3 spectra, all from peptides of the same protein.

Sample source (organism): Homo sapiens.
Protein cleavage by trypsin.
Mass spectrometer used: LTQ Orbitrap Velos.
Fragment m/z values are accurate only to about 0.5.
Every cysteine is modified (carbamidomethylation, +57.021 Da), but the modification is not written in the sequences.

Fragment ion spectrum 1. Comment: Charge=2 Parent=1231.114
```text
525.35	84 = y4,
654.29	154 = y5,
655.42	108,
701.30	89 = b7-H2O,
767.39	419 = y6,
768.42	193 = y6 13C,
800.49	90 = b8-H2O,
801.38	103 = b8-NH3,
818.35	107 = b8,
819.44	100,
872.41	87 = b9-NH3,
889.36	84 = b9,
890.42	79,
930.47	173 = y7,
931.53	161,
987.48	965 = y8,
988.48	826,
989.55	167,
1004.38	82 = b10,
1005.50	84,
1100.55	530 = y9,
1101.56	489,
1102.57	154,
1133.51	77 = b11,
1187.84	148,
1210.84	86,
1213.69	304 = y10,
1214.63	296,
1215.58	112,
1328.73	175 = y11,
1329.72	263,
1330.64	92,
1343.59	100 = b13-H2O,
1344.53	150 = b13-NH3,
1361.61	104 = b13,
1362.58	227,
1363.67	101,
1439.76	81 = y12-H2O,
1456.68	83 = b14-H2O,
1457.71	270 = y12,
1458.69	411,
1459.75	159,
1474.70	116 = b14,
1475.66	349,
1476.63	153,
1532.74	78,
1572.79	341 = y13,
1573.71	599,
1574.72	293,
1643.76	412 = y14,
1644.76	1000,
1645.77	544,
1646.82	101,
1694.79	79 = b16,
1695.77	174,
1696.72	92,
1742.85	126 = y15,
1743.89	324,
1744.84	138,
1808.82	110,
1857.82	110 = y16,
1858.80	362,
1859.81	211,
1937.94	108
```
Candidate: VGQTAFDVADEDILGYLEELQK(+8.01)
Estimated confidence: near certain

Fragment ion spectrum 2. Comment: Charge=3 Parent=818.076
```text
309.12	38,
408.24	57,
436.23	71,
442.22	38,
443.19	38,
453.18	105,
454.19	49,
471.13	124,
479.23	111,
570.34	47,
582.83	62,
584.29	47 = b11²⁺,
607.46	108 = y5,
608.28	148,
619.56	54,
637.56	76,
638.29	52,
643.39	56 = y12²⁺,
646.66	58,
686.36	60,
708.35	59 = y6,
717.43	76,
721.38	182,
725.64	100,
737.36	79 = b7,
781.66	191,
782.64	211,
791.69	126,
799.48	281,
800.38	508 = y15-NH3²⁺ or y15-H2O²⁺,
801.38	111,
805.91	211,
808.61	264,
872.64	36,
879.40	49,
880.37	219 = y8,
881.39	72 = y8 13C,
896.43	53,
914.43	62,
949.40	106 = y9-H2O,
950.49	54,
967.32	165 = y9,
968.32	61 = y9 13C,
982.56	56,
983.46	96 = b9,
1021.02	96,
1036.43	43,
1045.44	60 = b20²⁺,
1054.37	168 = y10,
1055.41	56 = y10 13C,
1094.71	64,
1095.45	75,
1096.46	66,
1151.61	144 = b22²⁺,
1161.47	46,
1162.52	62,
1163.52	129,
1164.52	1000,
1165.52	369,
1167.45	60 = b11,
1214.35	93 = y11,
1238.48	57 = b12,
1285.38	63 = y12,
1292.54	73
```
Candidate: VK(+4.03)FDDGAVFLAACSSGDTDEVLK(+4.03)
Estimated confidence: near certain

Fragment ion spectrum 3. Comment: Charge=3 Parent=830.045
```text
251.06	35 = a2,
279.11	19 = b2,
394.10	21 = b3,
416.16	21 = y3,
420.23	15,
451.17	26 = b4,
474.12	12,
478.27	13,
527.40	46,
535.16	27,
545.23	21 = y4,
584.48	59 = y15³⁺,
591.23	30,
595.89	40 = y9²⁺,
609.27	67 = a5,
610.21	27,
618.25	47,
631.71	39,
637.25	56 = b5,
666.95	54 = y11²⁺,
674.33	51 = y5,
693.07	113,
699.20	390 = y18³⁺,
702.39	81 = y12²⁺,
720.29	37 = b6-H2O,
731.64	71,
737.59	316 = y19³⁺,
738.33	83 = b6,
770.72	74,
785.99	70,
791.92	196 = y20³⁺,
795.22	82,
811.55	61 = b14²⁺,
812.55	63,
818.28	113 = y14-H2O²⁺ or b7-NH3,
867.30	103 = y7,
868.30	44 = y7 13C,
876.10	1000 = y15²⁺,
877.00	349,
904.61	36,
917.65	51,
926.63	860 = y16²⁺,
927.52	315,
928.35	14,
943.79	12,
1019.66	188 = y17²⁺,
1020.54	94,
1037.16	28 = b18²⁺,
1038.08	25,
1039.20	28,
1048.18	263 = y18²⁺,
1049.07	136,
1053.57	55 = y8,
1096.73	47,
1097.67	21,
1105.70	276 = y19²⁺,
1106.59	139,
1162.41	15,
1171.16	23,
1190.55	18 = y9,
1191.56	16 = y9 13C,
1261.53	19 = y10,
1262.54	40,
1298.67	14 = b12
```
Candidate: DYDGWTPLHAAAHWGK(+8.01)EEACR(+10.01)
Estimated confidence: near certain

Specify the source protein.
Protein phosphatase 1 regulatory subunit 12A (PPP1R12A, O14974).

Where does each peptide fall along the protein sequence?
VKFDDGAVFLAACSSGDTDEVLK (36-58), DYDGWTPLHAAAHWGKEEACR (229-249), VGQTAFDVADEDILGYLEELQK (264-285).

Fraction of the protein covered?
Sequence coverage: 66/1030 residues, 6%.